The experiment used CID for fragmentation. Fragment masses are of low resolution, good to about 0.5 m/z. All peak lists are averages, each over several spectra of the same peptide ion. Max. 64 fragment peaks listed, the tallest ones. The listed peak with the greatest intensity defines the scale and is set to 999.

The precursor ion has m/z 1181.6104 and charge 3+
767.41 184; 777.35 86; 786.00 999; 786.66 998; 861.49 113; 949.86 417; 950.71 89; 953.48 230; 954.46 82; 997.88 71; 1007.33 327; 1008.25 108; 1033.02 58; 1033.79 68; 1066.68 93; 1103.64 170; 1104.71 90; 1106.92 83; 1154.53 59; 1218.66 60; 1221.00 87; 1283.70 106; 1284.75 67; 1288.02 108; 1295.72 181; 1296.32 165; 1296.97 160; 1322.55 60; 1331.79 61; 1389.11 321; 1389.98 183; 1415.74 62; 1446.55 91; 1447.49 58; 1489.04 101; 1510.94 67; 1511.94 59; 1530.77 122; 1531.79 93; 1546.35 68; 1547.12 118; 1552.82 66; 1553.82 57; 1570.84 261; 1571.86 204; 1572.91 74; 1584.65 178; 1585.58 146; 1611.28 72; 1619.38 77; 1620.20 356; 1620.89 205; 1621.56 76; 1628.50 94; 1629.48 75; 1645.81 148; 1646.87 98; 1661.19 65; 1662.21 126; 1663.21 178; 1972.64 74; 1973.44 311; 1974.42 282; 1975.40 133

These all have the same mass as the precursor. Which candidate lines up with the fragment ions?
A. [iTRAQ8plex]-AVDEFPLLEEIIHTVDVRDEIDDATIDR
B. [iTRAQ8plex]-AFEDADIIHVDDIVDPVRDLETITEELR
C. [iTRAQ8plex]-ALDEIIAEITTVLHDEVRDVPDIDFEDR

B, that is, [iTRAQ8plex]-AFEDADIIHVDDIVDPVRDLETITEELR. Matched b and y ions: 3 for A, 21 for B and 3 for C.

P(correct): 0.99
Fragment ions: 767.41 = b4, 786.00 = y13²⁺, 861.49 = y7, 949.86 = y16²⁺, 953.48 = b6, 954.46 = b6 iso1, 1007.33 = y17²⁺, 1066.68 = b7, 1103.64 = y9, 1104.71 = y9 iso1, 1218.66 = y10, 1221.00 = b19²⁺, 1295.72 = y22²⁺, 1389.11 = y24²⁺, 1415.74 = b10, 1446.55 = y25²⁺, 1510.94 = y26²⁺, 1530.77 = b11, 1531.79 = b11 iso1, 1552.82 = y13-H2O, 1570.84 = y13, 1571.86 = y13 iso1, 1584.65 = y27²⁺, 1619.38 = b26-H2O²⁺, 1628.50 = b26²⁺, 1645.81 = b12, 1646.87 = b12 iso1